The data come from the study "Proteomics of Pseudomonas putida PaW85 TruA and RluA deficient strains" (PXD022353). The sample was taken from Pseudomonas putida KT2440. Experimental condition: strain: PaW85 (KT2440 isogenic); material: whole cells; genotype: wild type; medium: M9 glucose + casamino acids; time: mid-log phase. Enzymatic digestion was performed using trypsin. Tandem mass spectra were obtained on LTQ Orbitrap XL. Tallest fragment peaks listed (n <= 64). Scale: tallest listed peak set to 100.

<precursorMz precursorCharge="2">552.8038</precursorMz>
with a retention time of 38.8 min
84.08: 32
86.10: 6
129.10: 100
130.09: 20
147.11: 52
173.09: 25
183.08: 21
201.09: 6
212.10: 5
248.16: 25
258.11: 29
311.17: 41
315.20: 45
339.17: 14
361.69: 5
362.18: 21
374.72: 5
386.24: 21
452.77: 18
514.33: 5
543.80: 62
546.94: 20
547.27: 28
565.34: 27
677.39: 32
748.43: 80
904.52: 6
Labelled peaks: [(129.10, "y1-H2O"), (748.43, "y7"), (543.80, "parent-H2O 2+"), (147.11, "y1"), (315.20, "y3"), (677.39, "y6"), (84.08, "imm. K-NH3"), (258.11, "b3"), (173.09, "a2"), (386.24, "y4"), (183.08, "b2-H2O"), (130.09, "y1-NH3"), (452.77, "y9 2+"), (339.17, "b4-H2O"), (904.52, "y9"), (201.09, "b2"), (374.72, "y7 2+"), (514.33, "y5")]
ID: EAGVAYKAPAK, probability 0.95
Error: -4.0 ppm
Explained intensity: 76%
Bond coverage: 8 of 10
Taxon: Pseudomonas putida
Neutral mass: 1103.593 Da
Residues the ladder does not order: E1-A2, P9-A10